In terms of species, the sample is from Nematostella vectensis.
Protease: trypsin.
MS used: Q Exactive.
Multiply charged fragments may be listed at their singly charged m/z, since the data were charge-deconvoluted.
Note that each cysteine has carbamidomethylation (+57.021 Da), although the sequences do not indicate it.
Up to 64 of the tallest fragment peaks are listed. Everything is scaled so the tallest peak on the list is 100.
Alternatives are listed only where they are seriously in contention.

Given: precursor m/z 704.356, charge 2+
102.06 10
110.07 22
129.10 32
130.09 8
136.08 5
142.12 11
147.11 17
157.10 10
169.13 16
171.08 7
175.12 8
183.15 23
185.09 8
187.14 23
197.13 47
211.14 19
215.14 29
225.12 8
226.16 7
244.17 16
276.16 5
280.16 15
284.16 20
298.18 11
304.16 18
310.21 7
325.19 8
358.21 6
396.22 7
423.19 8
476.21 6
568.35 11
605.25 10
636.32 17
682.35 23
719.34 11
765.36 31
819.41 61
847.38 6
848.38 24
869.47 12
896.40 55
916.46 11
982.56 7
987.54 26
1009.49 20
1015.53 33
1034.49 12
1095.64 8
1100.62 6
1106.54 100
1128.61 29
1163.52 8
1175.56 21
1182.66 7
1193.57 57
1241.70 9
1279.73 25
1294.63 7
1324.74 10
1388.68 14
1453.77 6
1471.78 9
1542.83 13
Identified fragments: immonium E at 102.06; y1-H2O at 129.10; y1-NH3 at 130.09; y1 at 147.11; int(SP-CO) at 157.10; int(PL-CO) at 183.15; int(SP) at 185.09; a2 at 187.14; b2-H2O at 197.13; int(PL) at 211.14; b2 at 215.14; y2 at 276.16; int(SPL-H2O) at 280.16; b3-H2O at 284.16; int(SPL) at 298.18; y6 at 636.32; y7 at 765.36; y8 at 896.40; y9 at 1009.49; y10 at 1106.54; y11-H2O at 1175.56; y11 at 1193.57; y12 at 1294.63
Match: ITSPLMESSSVEK
Certainty: 99%
Modified residues: none
Formula: C59H102N14O23S
Cleavages seen: 9 of 12
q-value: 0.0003
Source protein: Proteasome subunit alpha type (NEMVEDRAFT_v1g168163, A7S9Y7)
Organism: Nematostella vectensis